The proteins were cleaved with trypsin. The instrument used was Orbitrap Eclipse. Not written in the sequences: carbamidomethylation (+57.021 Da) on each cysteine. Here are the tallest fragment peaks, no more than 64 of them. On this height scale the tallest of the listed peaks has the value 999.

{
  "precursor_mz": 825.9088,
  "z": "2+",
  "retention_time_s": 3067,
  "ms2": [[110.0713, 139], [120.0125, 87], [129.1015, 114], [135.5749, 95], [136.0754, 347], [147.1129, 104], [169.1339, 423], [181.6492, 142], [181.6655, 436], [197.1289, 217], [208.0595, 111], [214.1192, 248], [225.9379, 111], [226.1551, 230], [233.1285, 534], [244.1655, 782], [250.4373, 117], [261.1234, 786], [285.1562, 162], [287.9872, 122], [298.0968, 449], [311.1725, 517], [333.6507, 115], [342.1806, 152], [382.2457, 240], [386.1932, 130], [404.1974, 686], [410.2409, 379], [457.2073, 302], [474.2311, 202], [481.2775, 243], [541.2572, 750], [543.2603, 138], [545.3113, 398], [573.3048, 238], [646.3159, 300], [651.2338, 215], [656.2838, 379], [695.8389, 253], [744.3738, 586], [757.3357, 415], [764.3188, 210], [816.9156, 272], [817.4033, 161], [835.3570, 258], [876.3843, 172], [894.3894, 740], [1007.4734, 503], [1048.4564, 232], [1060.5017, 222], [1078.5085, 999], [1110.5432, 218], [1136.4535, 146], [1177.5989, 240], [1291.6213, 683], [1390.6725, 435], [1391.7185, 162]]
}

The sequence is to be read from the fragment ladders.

The precursor m/z of 825.9088 at charge 2+ translates to a neutral mass of 1649.803 Da.

The y ladder begins at 19.018 (water plus a proton) and is read from the C-terminus:
y1 147.1129: +128.0951 = K
y2 244.1655: +97.0526 = P
y3 404.1974: +160.0319 = C(+57.02)
y4 541.2572: +137.0598 = H
y5 656.2838: +115.0266 = D
y6 757.3357: +101.0519 = T
y7 894.3894: +137.0537 = H
y8 1007.4734: +113.0840 = L/I
y9 1078.5085: +71.0351 = A
y11 1291.6213: +213.1128 = a gap (could be G + R, or N + V, in either order)
y12 1390.6725: +99.0512 = V
The whole peptide (MH+) lies 260.14 above the last y ion, matching a gap (could be F + L/I, or L/I + M(+15.99), in either order)

The b ions, taken from the N-terminus, build up from a proton (1.007):
b2 261.1234: +260.1161 = a gap (could be L/I + M(+15.99), or P + Y, in either order)
b4 474.2311: +213.1077 = a gap (could be G + R, or N + V, in either order)
b5 573.3048: +99.0737 = V
b? 1110.5432: +537.2384 = a gap, left open

Across the two ladders, b 474.2311 to the complement of y 1291.6213: 114.03 = N

Together the steps give [260.1161 Da]VNVALHTDHCPK, with each open stretch written as its mass. Any L could be I.

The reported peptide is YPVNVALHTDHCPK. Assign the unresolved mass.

YP weighs 260.116, for the gap of 260.1161.
The whole peptide comes to 1649.798 Da, against 1649.803 measured.

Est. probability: 0.99
Assignments:
- 110.0713: immonium H
- 129.1015: y_1-H2O
- 136.0754: immonium Y
- 147.1129: y_1
- 169.1339: internal-PV-CO
- 197.1289: internal-PV
- 214.1192: internal-VN
- 226.1551: y_2-H2O
- 233.1285: a_2
- 244.1655: y_2
- 261.1234: b_2
- 285.1562: internal-NVA
- 298.0968: internal-HC
- 311.1725: internal-PVN
- 342.1806: b_3-H2O
- 404.1974: y_3
- 410.2409: internal-PVNV
- 457.2073: b_4-NH3
- 474.2311: b_4
- 481.2775: internal-PVNVA
- 541.2572: y_4
- 545.3113: a_5
- 573.3048: b_5
- 646.3159: y_11++
- 656.2838: y_5
- 695.8389: y_12++
- 744.3738: y_13++
- 757.3357: y_6
- 817.4033: parent-NH3++
- 876.3843: y_7-H2O
- 894.3894: y_7
- 1007.4734: y_8
- 1060.5017: y_9-H2O
- 1078.5085: y_9
- 1110.5432: b_10
- 1291.6213: y_11
- 1390.6725: y_12